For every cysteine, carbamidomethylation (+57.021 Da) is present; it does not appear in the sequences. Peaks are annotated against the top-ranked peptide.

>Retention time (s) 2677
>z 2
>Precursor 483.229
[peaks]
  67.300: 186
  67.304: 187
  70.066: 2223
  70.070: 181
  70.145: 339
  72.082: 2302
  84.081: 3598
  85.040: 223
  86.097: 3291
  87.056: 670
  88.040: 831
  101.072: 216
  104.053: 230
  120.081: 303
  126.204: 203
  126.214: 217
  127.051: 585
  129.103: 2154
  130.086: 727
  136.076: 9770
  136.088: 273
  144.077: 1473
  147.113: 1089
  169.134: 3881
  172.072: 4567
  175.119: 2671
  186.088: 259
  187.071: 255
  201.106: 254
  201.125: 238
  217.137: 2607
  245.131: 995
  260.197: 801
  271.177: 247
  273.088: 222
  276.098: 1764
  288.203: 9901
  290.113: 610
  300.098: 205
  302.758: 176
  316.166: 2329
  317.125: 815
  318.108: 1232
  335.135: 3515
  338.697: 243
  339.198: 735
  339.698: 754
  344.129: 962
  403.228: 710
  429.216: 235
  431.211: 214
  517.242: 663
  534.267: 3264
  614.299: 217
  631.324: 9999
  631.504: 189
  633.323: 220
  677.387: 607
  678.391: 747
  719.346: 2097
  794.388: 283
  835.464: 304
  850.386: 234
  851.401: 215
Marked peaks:
| m/z | ion |
|---|---|
| 70.066 | Imm-P |
| 86.097 | Imm-L/I |
| 87.056 | a1 |
| 88.040 | Imm-D |
| 104.053 | Imm-M |
| 136.076 | Imm-Y |
| 144.077 | a2 |
| 172.072 | b2 |
| 175.119 | y1 |
| 271.177 | y2-NH3 |
| 288.203 | y2 |
| 316.166 | y5++ |
| 317.125 | b3-H2O |
| 318.108 | b3-NH3 |
| 335.135 | b3 |
| 344.129 | int PMD |
| 403.228 | y3 |
| 517.242 | y4-NH3 |
| 534.267 | y4 |
| 614.299 | y5-NH3 |
| 631.324 | y5 |
| 794.388 | y6 |
| 851.401 | y7 |
Call: NGYPMDIR (almost certain)
Formula: C41H64N12O13S
Monoisotopic mass: 964.4437 Da
Intensity explained: 66%
Bond coverage: 7 of 7
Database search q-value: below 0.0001
Protein's organism: Drosophila melanogaster
Observed mass: 964.443 Da

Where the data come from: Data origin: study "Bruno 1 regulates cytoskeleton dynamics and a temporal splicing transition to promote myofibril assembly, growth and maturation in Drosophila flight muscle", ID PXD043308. The biological source of the sample is Drosophila melanogaster. Recorded for this sample: material: flight muscle. Proteolysis was carried out with trypsin. The peptide ions were fragmented by HCD; the mass spectrometer was Q Exactive HF.